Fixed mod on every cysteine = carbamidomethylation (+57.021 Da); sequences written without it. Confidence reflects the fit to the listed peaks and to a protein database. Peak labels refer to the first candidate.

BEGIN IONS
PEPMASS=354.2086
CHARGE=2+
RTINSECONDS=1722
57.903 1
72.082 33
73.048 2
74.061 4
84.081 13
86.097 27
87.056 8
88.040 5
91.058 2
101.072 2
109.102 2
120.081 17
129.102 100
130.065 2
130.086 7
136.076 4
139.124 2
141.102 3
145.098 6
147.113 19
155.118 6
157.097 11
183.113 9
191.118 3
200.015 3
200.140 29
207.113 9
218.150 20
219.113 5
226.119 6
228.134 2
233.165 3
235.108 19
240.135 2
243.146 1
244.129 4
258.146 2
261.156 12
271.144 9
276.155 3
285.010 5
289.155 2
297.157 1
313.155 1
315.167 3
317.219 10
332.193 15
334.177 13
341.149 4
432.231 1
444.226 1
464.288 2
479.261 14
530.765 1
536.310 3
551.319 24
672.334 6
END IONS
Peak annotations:
y1 +K	147.113
y2 +A	218.150
y3 +V	317.219
y4 +F	464.288
y5 +S	551.319
b2 +GV	157.097
b3 +S	244.129
y1-NH3	130.086
y2-H2O	200.140
b3-H2O	226.119
a2	129.102
internal SF-CO	207.113
internal SF	235.108
internal VSF	334.177
imm V	72.082
imm K-NH3	84.081
imm F	120.081
Rank 1: GVSFVAK (confidence 0.99)
Theoretical neutral mass: 706.4014 Da | Mass error: +1.8 ppm | Explained intensity: 64% | Backbone bonds with an ion: 5 of 6 | Observed mass: 706.403 Da | Order not fixed by the main ion series: G1-V2

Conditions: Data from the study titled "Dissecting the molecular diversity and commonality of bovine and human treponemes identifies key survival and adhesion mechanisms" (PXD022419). Conditions of this sample: organism: Treponema phagedenis; material: cell pellet. Proteins were digested with trypsin. These spectra were measured on Q Exactive.